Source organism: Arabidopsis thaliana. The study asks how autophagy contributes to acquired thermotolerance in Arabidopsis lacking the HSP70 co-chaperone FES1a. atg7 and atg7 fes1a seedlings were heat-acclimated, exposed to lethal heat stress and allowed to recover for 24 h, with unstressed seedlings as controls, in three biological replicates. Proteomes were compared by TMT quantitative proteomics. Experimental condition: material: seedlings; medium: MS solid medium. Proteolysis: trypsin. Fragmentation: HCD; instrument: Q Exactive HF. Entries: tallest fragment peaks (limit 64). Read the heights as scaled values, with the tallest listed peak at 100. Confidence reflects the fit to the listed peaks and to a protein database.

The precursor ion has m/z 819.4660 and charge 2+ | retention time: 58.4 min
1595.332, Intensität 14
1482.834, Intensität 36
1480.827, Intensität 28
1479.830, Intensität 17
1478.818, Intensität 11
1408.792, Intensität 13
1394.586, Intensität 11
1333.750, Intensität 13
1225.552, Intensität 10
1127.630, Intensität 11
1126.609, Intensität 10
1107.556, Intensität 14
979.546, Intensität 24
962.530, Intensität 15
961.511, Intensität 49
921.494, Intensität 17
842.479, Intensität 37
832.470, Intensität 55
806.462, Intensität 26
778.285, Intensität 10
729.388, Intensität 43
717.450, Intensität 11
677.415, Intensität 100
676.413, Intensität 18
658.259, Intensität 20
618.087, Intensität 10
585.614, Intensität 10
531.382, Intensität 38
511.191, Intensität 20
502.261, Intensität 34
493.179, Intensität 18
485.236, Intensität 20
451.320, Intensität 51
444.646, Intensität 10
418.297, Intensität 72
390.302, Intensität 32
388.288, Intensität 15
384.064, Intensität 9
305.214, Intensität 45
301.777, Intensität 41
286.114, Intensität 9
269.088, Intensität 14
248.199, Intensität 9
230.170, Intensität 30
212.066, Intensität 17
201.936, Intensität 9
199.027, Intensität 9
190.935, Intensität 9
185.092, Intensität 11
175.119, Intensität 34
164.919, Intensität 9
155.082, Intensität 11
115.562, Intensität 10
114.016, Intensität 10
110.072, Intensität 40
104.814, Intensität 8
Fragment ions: y1 +K[TMTpro] 451.320 | y3 +PE 677.415 | y4 +E 806.462 | y5 +D 921.494 | y7 +GE 1107.556 | b1 +[TMTpro]-L 418.297 | b2 +L 531.382 | b4 +GE 717.450 | b5 +D 832.470 | b6 +E 961.511 | a1 390.302 | cleaved tag 305.214
Proposed sequence: [TMTpro]-LLGEDEPEK[TMTpro] - 0.99
Formula: C60[13C]14H122N12[15N]4O24
Calculated mass: 1636.9169 Da
Precursor error: +0.3 ppm
Precursor neutral mass: 1636.917 Da
Residues whose order the peaks leave open: G3-E4, P7-E8